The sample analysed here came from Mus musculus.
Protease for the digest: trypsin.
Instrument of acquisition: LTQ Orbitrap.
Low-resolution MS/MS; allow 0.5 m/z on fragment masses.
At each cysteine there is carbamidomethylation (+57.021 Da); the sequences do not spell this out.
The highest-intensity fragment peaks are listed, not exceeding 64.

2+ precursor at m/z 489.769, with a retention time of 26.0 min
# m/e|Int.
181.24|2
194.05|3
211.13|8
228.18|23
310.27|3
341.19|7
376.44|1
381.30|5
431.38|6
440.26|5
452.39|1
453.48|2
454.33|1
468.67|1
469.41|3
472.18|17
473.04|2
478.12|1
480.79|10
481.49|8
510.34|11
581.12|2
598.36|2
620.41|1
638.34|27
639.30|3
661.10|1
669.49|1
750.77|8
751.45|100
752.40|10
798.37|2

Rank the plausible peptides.
VQLQEAER[Label:13C(6)]
Match probability: 0.99

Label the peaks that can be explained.
  181.24 y(1) +R[Label:13C(6)]
  310.27 y(2) +E
  381.30 y(3) +A
  510.34 y(4) +E
  638.34 y(5) +Q
  751.45 y(6) +L
  440.26 y(7)++ +Q
  228.18 b(2) +VQ
  341.19 b(3) +L
  469.41 b(4) +Q
  598.36 b(5) +E
  669.49 b(6) +A
  798.37 b(7) +E
  431.38 y(7)-H2O++
  211.13 b(2)-NH3
  480.79 prec-H2O++
  639.30 y(5) 13C
  752.40 y(6) 13C

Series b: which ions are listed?
b2, b3, b4, b5, b6 and b7.